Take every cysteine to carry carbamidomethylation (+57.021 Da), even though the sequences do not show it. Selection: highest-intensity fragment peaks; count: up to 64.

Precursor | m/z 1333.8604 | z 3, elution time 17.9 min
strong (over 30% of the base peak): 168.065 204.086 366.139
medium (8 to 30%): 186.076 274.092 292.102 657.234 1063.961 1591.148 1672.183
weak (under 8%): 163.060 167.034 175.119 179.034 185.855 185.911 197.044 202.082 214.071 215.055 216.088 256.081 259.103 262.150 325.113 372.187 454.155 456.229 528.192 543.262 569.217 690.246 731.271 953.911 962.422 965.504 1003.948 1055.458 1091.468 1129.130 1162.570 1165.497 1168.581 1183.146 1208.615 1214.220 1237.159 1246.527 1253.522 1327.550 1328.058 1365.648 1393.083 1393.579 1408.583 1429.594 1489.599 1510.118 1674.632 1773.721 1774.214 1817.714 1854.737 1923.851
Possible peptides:
1. NSGLYTCQAN[+2075.7299]NSASGHSR 90%
Modifications: an N-glycan of composition HexNAc4Hex6NeuAc1 on N10
Elemental formula: C154H247N33O88S
Explained intensity: 77%
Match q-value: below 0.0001
Peaks accounted for: 168.07 = HexNAc-2H2O | 175.12 = y1 | 186.08 = HexNAc-H2O | 202.08 = b2 | 204.09 = HexNAc | 259.10 = b3 | 262.15 = y2 | 274.09 = NeuAc-H2O | 292.10 = NeuAc | 366.14 = HexHexNAc | 372.19 = b4 | 456.23 = y4 | 528.19 = Hex2HexNAc | 543.26 = y5 | 657.23 = HexHexNAcNeuAc | 962.42 = Y0++ | 1063.96 = Y1++ | 1165.50 = Y2++ | 1246.53 = Y3++ | 1327.55 = Y4++ | 1328.06 = Y4++ M+1 | 1408.58 = Y5++

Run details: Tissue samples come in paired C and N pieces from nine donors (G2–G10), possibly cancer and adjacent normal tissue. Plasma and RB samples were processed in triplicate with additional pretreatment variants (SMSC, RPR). The protein sample was treated with trypsin for digestion. The method of fragmentation was HCD.